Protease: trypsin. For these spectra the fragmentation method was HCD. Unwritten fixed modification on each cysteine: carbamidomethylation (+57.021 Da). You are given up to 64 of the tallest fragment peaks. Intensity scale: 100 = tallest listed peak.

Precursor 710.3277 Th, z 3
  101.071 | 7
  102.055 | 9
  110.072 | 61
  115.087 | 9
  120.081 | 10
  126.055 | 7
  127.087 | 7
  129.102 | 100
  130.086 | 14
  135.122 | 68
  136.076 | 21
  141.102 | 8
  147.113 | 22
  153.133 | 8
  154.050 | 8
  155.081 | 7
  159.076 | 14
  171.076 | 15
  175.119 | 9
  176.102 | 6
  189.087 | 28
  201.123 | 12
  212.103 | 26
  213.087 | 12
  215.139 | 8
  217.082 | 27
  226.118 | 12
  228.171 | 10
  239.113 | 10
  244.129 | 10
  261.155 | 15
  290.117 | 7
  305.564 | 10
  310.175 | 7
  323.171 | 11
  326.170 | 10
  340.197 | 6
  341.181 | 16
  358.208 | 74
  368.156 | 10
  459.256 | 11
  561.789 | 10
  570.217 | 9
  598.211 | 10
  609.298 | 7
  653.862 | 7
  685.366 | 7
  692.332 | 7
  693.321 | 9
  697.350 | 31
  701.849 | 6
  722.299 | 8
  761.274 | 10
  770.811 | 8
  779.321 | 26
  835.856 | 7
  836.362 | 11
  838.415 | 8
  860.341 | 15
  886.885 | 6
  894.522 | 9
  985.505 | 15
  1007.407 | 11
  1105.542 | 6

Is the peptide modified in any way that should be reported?
Yes, it is modified: deamidation on N4.

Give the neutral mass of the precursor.
That works out to 2127.961 Da: (m/z − 1.00728) × 3.

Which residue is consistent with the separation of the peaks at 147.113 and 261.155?
It works out to 114.042, which fits asparagine (N) (residue mass 114.043).

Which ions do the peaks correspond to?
[(129.10, "y1-H2O"), (358.21, "y3"), (110.07, "imm. H"), (189.09, "a2"), (217.08, "b2"), (212.10, "internal PN"), (779.32, "b13++"), (147.11, "y1"), (136.08, "imm. Y"), (341.18, "y3-NH3"), (261.16, "y2"), (985.51, "y9"), (860.34, "b7"), (130.09, "y1-NH3"), (836.36, "b14++ isotope"), (459.26, "y4"), (1007.41, "b8"), (598.21, "b5"), (120.08, "imm. F"), (761.27, "b6"), (561.79, "y10++"), (244.13, "y2-NH3"), (570.22, "a5"), (102.06, "imm. E"), (770.81, "b13-NH3++"), (722.30, "b12++"), (215.14, "internal LT"), (101.07, "imm. Q"), (835.86, "b14++"), (340.20, "y3-H2O"), (1105.54, "y10-NH3")]

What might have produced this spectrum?
SEEN(+0.98)HYVFHGQNNLTPNK
Confidence: high

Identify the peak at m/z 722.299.
The peak at m/z 722.299 is b12++: the first 12 residues (SEENHYVFHGQN), charge 2+.